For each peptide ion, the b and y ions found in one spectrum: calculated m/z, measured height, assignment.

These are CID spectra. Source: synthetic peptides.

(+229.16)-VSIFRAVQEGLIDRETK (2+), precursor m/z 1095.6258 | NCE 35
377.203 [20] y3
416.271 [83] b2
466.264 [3] y8^2+
529.355 [79] b3
530.785 [15] y9^2+
565.848 [1] b8^2+
594.815 [4] y10^2+
630.369 [3] b9^2+
644.349 [8] y11^2+
648.331 [24] y5
658.880 [30] b10^2+
676.423 [100] b4
679.867 [1] y12^2+
715.422 [7] b11^2+
761.415 [4] y6
829.477 [5] b13^2+
831.452 [9] y14^2+
832.524 [4] b5
874.499 [20] y7
887.994 [15] y15^2+
903.561 [59] b6
907.528 [21] b14^2+
931.521 [16] y8
972.049 [24] b15^2+
1002.630 [11] b7
1022.573 [12] b16^2+
1060.563 [50] y9
1130.688 [5] b8
1188.622 [5] y10
1259.731 [6] b9
1287.690 [10] y11
1316.752 [5] b10
1358.727 [5] y12
1429.836 [2] b11
1514.828 [63] y13
1657.948 [2] b13
1661.897 [79] y14
1774.981 [25] y15
1814.049 [12] b14
1943.091 [2] b15

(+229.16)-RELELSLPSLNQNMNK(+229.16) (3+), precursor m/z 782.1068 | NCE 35
376.276 [73] y1
379.224 [13] b4^2+
435.766 [7] b5^2+
479.282 [33] b6^2+
489.255 [13] y6^2+
490.319 [53] y2
535.824 [53] b7^2+
584.350 [20] b8^2+
589.313 [13] y8^2+
621.359 [60] y3
627.866 [27] b9^2+
628.398 [27] b3
637.840 [93] y9^2+
684.408 [27] b10^2+
694.382 [13] y10^2+
735.402 [73] y4
737.898 [33] y11^2+
741.430 [60] b11^2+
757.441 [47] b4
805.459 [60] b12^2+
858.961 [7] y13^2+
862.481 [73] b13^2+
863.461 [47] y5
870.525 [20] b5
915.503 [7] y14^2+
928.001 [27] b14^2+
957.557 [27] b6
977.504 [53] y6
980.025 [7] y15^2+
985.022 [20] b15^2+
1070.641 [100] b7
1090.588 [13] y7
1177.620 [7] y8
1254.725 [7] b9
1274.672 [27] y9
1367.810 [13] b10

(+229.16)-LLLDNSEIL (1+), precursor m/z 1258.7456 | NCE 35
456.338 [8] b2
569.422 [9] b3
684.449 [44] b4
798.492 [12] b5
885.524 [13] b6
916.499 [2] y8
1014.567 [78] b7
1127.651 [100] b8

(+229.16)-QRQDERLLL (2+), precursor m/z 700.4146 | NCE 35
358.270 [1] y3
379.724 [3] y6^2+
514.371 [13] y4
521.783 [10] b6^2+
578.325 [6] b7^2+
634.867 [16] b8^2+
642.388 [2] b3
643.414 [100] y5
757.415 [76] b4
758.441 [22] y6
886.499 [6] y7

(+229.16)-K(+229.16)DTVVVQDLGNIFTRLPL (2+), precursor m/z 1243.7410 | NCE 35
498.340 [2] y4
587.428 [13] b1
599.388 [1] y5
629.861 [1] y11^2+
693.891 [2] y12^2+
702.455 [32] b2
728.942 [2] b9^2+
743.425 [3] y13^2+
746.456 [5] y6
757.453 [3] b10^2+
792.959 [2] y14^2+
803.503 [7] b3
814.475 [10] b11^2+
842.493 [3] y15^2+
859.540 [5] y7
871.017 [7] b12^2+
893.017 [2] y16^2+
902.571 [19] b4
944.551 [7] b13^2+
950.531 [2] y17^2+
973.583 [8] y8
995.075 [5] b14^2+
1001.640 [27] b5
1030.604 [13] y9
1073.125 [38] b15^2+
1100.708 [18] b6
1129.667 [18] b16^2+
1143.688 [100] y10
1178.194 [20] b17^2+
1228.767 [5] b7
1258.715 [7] y11
1343.793 [68] b8
1386.774 [13] y12
1456.878 [5] b9
1485.842 [15] y13
1513.899 [3] b10
1584.911 [13] y14
1627.942 [6] b11
1683.979 [5] y15
1741.026 [4] b12
1785.027 [26] y16
1888.094 [1] b13
1900.054 [7] y17

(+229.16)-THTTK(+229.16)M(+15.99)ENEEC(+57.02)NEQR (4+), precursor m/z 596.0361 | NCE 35
273.635 [1] y4^2+
285.166 [2] b3^2+
303.178 [22] y2
335.690 [1] b4^2+
353.650 [6] y5^2+
392.227 [1] b6^3+
418.172 [2] y6^2+
432.220 [7] y3
435.241 [8] b7^3+
473.255 [25] b8^3+
482.693 [3] y7^2+
514.319 [1] b5^2+
516.269 [46] b9^3+
539.715 [3] y8^2+
546.263 [29] y4
559.284 [77] b10^3+
569.324 [7] b3
571.257 [32] y11^3+
587.836 [100] b6^2+
604.940 [2] y12^3+
612.627 [17] b11^3+
638.623 [1] y13^3+
650.641 [7] b12^3+
652.358 [7] b7^2+
670.372 [2] b4
677.754 [3] y10^2+
684.309 [6] y14^3+
693.656 [39] b13^3+
706.294 [60] y5
709.379 [25] b8^2+
736.342 [4] b14^3+
773.900 [11] b9^2+
835.336 [17] y6
838.422 [16] b10^2+
856.383 [2] y11^2+
918.437 [3] b11^2+
964.379 [6] y7
975.458 [2] b12^2+
1078.422 [2] y8

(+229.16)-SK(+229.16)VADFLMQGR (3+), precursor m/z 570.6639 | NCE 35
175.119 [2] y1
317.202 [2] b1
337.734 [5] b2^2+
360.199 [1] y3
376.200 [9] y6^2+
387.268 [7] b3^2+
422.786 [11] b4^2+
433.713 [1] y7^2+
480.300 [100] b5^2+
491.239 [5] y4
518.766 [2] y9^2+
553.834 [19] b6^2+
604.324 [3] y5
610.376 [31] b7^2+
675.896 [15] b8^2+
697.395 [4] y10^2+
739.926 [11] b9^2+
751.392 [42] y6
768.436 [12] b10^2+
866.419 [5] y7
937.456 [5] y8
1036.524 [2] y9

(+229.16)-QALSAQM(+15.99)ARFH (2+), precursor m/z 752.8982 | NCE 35
303.145 [13] y2
358.229 [67] b1
429.266 [67] b2
459.246 [13] y3
530.283 [20] y4
542.350 [73] b3
601.829 [67] b9^2+
629.382 [47] b4
675.364 [100] b10^2+
677.319 [20] y5
700.419 [27] b5
805.377 [13] y6
828.478 [33] b6
876.414 [20] y7
963.447 [53] y8
975.513 [13] b7
1046.550 [13] b8
1076.531 [33] y9
1147.568 [47] y10
1202.651 [7] b9
1349.720 [53] b10

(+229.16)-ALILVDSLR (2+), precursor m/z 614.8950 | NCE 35
175.119 [3] y1
288.203 [1] y2
301.207 [15] b1
375.235 [75] y3
414.291 [20] b2
490.262 [4] y4
527.375 [29] b3
589.330 [6] y5
640.460 [36] b4
702.414 [17] y6
739.528 [20] b5
815.499 [19] y7
854.555 [100] b6
928.583 [21] y8
941.587 [14] b7
1054.671 [3] b8

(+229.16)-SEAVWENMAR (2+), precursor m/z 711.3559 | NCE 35
246.156 [5] y2
317.202 [22] b1
377.197 [28] y3
446.245 [51] b2
453.219 [6] y7^2+
488.737 [4] y8^2+
491.239 [65] y4
517.282 [63] b3
553.258 [3] y9^2+
616.350 [100] b4
620.282 [31] y5
802.430 [49] b5
806.361 [56] y6
905.430 [21] y7
931.472 [83] b6
976.467 [67] y8
1045.515 [48] b7
1105.510 [23] y9
1176.556 [22] b8
1247.593 [29] b9

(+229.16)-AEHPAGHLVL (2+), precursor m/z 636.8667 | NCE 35
430.250 [2] b2
465.243 [21] b7^2+
481.313 [1] y4
521.785 [79] b8^2+
538.335 [2] y5
567.309 [12] b3
571.319 [100] b9^2+
706.425 [7] y7
735.399 [5] b5
792.420 [3] b6
929.479 [1] b7

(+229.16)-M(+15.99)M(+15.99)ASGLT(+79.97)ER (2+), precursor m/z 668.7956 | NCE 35
304.162 [100] y2
377.206 [6] b1
480.696 [3] y8^2+
485.176 [7] y3
524.241 [7] b2
595.278 [19] b3
598.260 [16] y4
655.281 [11] y5
682.310 [9] b4
739.332 [4] b5
742.313 [11] y6
813.350 [5] y7
852.416 [16] b6
960.386 [4] y8
1033.430 [4] b7
1162.472 [20] b8

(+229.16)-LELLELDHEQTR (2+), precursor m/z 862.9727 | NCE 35
343.254 [8] b1
404.225 [5] y3
472.297 [17] b2
533.268 [3] y4
585.381 [13] b3
596.842 [3] b8^2+
661.364 [5] b9^2+
670.327 [100] y5
691.849 [2] y11^2+
698.465 [14] b4
725.393 [6] b10^2+
775.917 [3] b11^2+
785.354 [10] y6
827.508 [20] b5
898.438 [12] y7
940.592 [8] b6
1027.480 [10] y8
1055.619 [78] b7
1140.564 [9] y9
1192.677 [3] b8
1253.648 [11] y10
1321.720 [5] b9
1382.691 [8] y11
1449.779 [1] b10
1550.826 [3] b11